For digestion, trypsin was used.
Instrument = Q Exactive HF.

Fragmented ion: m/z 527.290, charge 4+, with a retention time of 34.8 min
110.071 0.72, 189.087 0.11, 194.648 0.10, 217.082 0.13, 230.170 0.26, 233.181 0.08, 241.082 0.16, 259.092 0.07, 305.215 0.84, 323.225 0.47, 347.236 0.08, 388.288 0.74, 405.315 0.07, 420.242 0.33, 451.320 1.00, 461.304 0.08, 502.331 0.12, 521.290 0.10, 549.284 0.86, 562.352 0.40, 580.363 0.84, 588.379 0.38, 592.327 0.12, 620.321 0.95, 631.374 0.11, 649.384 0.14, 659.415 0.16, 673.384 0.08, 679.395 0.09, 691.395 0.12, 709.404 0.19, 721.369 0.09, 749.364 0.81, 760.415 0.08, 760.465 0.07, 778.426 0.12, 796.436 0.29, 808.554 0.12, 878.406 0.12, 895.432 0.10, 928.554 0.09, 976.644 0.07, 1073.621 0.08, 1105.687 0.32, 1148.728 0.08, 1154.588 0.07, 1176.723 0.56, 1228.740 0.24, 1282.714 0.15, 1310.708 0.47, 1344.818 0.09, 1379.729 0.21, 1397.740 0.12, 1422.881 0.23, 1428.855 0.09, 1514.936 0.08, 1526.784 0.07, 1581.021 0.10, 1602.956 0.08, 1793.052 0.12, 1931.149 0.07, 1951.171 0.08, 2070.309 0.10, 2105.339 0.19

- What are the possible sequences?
  [TMTpro]-DEAEEK[TMTpro]SEEK[TMTpro], near certain, 99%

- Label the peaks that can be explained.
  189.087: int(SE-CO) | 217.082: int(SE) | 241.082: int(EE-H2O) | 259.092: int(EE) | 305.215: cleaved tag | 420.242: b1 | 451.320: y1 | 521.290: a2 | 549.284: b2 | 562.352: y2-H2O | 580.363: y2 | 592.327: a3 | 620.321: b3 | 631.374: int(EK[TMTpro]S-H2O) | 649.384: int(EK[TMTpro]S) | 679.395: y6++ | 691.395: y3-H2O | 709.404: y3 | 721.369: a4 | 749.364: b4 | 778.426: y4-H2O | 796.436: y4 | 878.406: b5 | 1228.740: y5 | 1282.714: a6 | 1310.708: b6 | 1379.729: b7-H2O | 1397.740: b7 | 1526.784: b8